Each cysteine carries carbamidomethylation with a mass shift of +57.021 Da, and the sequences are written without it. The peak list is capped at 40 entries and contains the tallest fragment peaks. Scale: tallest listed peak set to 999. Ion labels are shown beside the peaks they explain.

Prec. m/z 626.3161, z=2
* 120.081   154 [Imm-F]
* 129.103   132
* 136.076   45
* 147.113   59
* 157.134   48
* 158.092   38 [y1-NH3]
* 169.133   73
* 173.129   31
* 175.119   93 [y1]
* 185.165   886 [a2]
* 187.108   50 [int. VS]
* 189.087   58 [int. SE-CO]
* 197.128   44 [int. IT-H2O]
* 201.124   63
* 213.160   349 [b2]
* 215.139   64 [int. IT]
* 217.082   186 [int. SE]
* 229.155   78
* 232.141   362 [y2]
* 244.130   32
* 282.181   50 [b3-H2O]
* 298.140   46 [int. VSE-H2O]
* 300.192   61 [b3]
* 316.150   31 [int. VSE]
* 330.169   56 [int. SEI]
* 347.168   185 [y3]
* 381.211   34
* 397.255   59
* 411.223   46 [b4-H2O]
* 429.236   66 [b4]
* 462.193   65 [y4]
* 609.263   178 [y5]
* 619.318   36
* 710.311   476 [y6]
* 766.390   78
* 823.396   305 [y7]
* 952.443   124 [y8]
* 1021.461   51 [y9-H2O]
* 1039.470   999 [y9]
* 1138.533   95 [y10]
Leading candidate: IVSEITFDDGR (prob. 0.99)
Theoretical neutral mass: 1250.6143 Da
Precursor error: +2.7 ppm
Bonds covered: 10 of 10
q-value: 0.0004
Observed mass: 1250.618 Da
Residues whose order the peaks leave open: none

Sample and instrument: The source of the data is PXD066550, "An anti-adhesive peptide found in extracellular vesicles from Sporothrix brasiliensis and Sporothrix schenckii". Sample origin: Sporothrix sp. Proteins were cut into peptides with trypsin. MS instrument: Orbitrap Exploris 480 | fragmentation: HCD.